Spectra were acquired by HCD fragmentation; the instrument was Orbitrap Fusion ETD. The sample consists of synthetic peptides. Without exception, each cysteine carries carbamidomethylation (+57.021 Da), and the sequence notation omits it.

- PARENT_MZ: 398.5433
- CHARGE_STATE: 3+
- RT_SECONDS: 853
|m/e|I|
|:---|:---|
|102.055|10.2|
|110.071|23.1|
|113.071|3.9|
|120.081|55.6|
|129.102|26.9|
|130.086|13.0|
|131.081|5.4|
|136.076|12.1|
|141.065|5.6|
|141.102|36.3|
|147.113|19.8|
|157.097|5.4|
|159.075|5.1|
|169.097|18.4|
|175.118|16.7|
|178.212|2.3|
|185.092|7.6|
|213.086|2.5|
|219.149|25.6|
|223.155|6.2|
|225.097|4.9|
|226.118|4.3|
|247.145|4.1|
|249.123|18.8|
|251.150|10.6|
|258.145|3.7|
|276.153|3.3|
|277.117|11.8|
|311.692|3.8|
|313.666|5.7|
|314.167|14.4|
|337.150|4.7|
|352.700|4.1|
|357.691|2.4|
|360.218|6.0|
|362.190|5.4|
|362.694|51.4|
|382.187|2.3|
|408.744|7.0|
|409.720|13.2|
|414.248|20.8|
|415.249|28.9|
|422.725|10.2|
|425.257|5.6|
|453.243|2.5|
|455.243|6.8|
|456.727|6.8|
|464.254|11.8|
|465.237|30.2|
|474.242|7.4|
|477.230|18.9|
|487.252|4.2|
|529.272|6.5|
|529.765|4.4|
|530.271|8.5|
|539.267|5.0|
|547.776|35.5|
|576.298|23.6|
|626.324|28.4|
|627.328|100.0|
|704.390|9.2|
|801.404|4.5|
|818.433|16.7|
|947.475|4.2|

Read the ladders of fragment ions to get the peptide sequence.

The 3+ precursor at m/z 398.5433 corresponds to a neutral mass of 1192.608 Da.

Reading the y ions from the C-terminus, with water plus a proton (19.018) as the start:
y1 147.113: +128.095 = K
y2 276.153: +129.040 = E
y4 477.230: +201.077 = a gap (could be N + S, in either order)
y5 576.298: +99.068 = V
y6 704.390: +128.092 = K
y7 818.433: +114.043 = N
y8 947.475: +129.042 = E
Subtracting the last y ion from MH+: 246.14 = a gap (could be F + V, in either order)

So far the sequence reads [246.14]ENKV[201.077]EK, with masses in place of the unread parts.

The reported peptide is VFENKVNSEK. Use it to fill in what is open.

- VF: calculated 246.137, observed 246.14
- NS: calculated 201.075, observed 201.077
Its calculated mass is 1192.609 Da, and the precursor gives 1192.608.

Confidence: high, 99%
Fragment ions: y1 +K 147.113, y2 +E 276.153, y4 +NS 477.230, y5 +V 576.298, y6 +K 704.390, y6++ 352.700, y7 +N 818.433, y7++ 409.720, y8 +E 947.475, y8++ 474.242, y9++ +F 547.776, b2 +VF 247.145, y1-H2O 129.102, y1-NH3 130.086, y2-H2O 258.145, y7-NH3 801.404, y8-H2O++ 465.237, y9-NH3++ 539.267, a2 219.149, imm(E) 102.055, imm(F) 120.081